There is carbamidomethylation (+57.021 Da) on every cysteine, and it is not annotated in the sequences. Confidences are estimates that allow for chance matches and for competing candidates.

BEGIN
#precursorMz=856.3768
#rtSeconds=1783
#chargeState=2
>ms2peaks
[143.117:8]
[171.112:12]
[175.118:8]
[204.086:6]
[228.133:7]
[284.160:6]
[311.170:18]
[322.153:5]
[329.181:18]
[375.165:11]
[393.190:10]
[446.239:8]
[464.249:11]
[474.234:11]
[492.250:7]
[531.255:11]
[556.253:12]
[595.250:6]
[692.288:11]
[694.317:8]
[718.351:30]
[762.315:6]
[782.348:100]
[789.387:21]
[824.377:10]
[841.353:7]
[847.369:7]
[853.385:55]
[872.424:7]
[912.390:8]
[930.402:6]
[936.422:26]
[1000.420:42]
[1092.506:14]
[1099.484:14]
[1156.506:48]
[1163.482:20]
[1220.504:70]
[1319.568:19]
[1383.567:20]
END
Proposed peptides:
#1 VAGTYGYM[Oxidation]APEYAM[Oxidation]R (0.99)
Modified residues: oxidation on M8 and oxidation on M14 | Elemental formula: C75H110N18O24S2 | Error: +0.5 ppm | Intensity explained: 89% | Measured neutral mass: 1710.739 Da
Fragment ions: 143.117 a2, 171.112 b2, 175.118 y1, 228.133 b3, 311.170 b4-H2O, 322.153 y2, 329.181 b4, 393.190 y3, 474.234 b5-H2O, 531.255 b6-H2O, 556.253 y4, 692.288 y11++, 694.317 b7-H2O, 718.351 y6-CH4SO, 762.315 y13-H2O++, 782.348 y6, 789.387 y7-CH4SO, 824.377 precursor-CH4SO++, 841.353 b8-H2O, 847.369 precursor-H2O++, 853.385 y7, 912.390 b9-H2O, 930.402 b9, 936.422 y8-CH4SO, 1000.420 y8, 1099.484 y9-CH4SO, 1156.506 y10-CH4SO, 1163.482 y9, 1220.504 y10, 1319.568 b12, 1383.567 y11

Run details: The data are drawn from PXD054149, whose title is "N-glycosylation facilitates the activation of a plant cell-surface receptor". Organism of origin: Arabidopsis thaliana. Sample conditions: material: seedlings, MIK2-HA gel band; genotype: 35S::MIK2-HA overexpression; time: 2 weeks; medium: 1/2 MS plates; extract: anti-HA immunoprecipitation, in-gel trypsin digest. Proteins were proteolysed with trypsin. Peptides were fragmented with HCD and the spectra were recorded on Orbitrap Fusion Lumos.